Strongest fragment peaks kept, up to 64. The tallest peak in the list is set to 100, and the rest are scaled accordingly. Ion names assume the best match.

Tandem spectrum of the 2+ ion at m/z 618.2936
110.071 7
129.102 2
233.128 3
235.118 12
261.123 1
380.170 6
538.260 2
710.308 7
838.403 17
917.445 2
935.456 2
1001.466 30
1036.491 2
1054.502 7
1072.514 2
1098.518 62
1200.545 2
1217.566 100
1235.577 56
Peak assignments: y4 538.260, y6 +GD 710.308, y7 +K 838.403, y8 +Y 1001.466, y9 +P 1098.518, b2 +HP 235.118, b9 1054.502, b3-H2O 380.170, b9-H2O 1036.491, precursor 1235.577, internal PY-CO 233.128, internal PY 261.123, imm H 110.071
Match: HPYKGDRAEY
Assignment confidence: secure
Error: -0.4 ppm; Share of listed intensity explained: 66%; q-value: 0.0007; Protein match: CDP-diacylglycerol--glycerol-3-phosphate 3-phosphatidyltransferase, mitochondrial (PGS1, Q32NB8); Location: 290-299; Measured neutral mass: 1234.573 Da; Stretches of unproven order: G5-D6, R7-E9

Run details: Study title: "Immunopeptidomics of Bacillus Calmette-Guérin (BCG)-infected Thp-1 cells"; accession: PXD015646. The sample: organism: Homo sapiens infected with Mycobacterium bovis BCG; strain: THP-1; material: macrophage-like cells (PMA-differentiated); treatment: infection with BCG-GFP; extract: HLA class I-bound peptides (W6/32 immunoprecipitation); fraction: pooled odd HPLC fractions. Enzyme: none (no digestion step). Instrument: Orbitrap Fusion Lumos.